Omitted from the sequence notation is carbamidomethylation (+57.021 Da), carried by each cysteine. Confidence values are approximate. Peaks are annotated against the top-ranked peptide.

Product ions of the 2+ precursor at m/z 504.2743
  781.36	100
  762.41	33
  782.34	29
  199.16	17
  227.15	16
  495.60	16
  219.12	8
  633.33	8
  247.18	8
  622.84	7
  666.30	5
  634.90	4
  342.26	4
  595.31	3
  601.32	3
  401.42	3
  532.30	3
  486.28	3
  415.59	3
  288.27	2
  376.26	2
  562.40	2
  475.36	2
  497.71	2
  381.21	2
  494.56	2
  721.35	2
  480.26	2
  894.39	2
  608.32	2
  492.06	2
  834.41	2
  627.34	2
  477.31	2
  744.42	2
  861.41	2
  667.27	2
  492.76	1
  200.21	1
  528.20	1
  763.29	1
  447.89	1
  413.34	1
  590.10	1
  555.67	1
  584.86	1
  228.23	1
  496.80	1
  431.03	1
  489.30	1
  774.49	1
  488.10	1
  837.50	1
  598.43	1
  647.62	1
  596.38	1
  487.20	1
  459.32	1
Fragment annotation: 595.31 y5; 666.30 y6 +A; 781.36 y7 +D; 227.15 b2 +LI; 342.26 b3 +D; 199.16 a2; 495.60 parent-H2O++; 596.38 y5 isotope; 667.27 y6 isotope; 782.34 y7 isotope
Proposed sequence: LIDADVFSK - 0.99
Chemical formula: C46H74N10O15 | Theoretical neutral mass: 1006.5335 Da | Intensity explained: 58% | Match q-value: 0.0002 | Observed mass: 1006.534 Da | Order taken from the database: D5-K9

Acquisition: Species sampled: Magallana gigas. Sample conditions: material: gill mitochondria; extract: phosphoprotein-enriched mitochondrial proteins. Protease: trypsin. Fragment m/z values are accurate only to about 0.5.